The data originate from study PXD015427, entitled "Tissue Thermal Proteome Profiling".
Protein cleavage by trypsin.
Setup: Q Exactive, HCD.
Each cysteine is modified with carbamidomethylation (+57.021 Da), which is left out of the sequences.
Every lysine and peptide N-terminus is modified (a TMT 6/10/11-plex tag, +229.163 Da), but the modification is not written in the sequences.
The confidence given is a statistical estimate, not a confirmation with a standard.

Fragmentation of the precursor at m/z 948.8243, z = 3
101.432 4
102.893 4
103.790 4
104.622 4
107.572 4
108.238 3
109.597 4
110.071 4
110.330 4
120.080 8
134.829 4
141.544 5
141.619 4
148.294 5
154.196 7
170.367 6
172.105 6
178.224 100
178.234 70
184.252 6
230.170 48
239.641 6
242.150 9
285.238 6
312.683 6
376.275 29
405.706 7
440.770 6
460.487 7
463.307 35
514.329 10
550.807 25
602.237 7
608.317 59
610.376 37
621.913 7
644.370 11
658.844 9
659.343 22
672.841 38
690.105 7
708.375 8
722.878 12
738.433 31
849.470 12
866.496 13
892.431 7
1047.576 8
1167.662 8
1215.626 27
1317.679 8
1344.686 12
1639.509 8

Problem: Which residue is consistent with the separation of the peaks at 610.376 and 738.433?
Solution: The match is glutamine (Q): gap 128.057, residue mass 128.059.

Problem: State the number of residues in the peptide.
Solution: Number of residues: 21.

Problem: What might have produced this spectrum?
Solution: {"QRFPLGGDDEVM(ox)SSTLQQFSK": "very high, 99%"}

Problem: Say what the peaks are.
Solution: 120.08: F immonium, 230.17: whole tag, 242.15: internal LQ, 376.28: y1+, 463.31: y2+, 514.33: b2+, 550.81: b8++, 608.32: b9++, 610.38: y3+, 644.37: b3-NH3+, 672.84: b10++, 738.43: y4+, 849.47: y5-NH3+, 866.50: y5+, 1167.66: y8+, 1215.63: b9+, 1344.69: b10+

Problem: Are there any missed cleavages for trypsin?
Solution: The count is 1, after R2.

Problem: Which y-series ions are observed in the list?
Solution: y1, y2, y3, y4, y5 and y8.

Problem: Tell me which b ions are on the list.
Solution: b2, b8, b9 and b10.

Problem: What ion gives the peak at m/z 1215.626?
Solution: m/z 1215.626 = b9+; the first 9 residues (QRFPLGGDD), charge 1+.